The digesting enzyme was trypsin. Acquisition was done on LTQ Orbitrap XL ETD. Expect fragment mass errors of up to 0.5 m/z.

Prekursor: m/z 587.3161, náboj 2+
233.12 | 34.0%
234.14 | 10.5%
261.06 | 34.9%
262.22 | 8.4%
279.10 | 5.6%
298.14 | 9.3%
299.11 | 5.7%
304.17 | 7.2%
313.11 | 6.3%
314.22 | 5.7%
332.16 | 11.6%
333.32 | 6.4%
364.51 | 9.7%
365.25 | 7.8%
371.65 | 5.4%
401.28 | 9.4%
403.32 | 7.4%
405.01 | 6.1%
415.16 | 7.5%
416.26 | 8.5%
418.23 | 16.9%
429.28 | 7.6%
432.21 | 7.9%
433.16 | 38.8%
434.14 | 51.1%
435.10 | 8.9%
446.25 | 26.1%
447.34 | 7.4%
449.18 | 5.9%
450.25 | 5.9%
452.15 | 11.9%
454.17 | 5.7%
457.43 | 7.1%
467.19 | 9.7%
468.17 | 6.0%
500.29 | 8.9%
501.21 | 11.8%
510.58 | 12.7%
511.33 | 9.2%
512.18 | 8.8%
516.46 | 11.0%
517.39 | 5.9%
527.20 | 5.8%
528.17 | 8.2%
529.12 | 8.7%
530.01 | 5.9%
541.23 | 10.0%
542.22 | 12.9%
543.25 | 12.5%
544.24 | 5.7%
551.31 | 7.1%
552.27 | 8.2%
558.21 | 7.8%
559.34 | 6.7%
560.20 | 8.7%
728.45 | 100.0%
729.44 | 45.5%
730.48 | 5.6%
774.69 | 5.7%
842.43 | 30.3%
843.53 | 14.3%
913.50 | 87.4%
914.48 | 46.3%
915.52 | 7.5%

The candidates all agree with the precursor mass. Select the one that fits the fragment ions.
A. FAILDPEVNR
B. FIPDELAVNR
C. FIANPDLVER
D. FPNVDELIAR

C (FIANPDLVER).

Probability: 0.99
What each peak is: 233.12 -> a2 | 261.06 -> b2 | 332.16 -> b3 | 403.32 -> y3 | 418.23 -> a4 | 429.28 -> b4-17 | 446.25 -> b4 | 447.34 -> b4 13C | 457.43 -> y8^2 | 516.46 -> y4 | 728.45 -> y6 | 729.44 -> y6 13C | 842.43 -> y7 | 843.53 -> y7 13C | 913.50 -> y8 | 914.48 -> y8 13C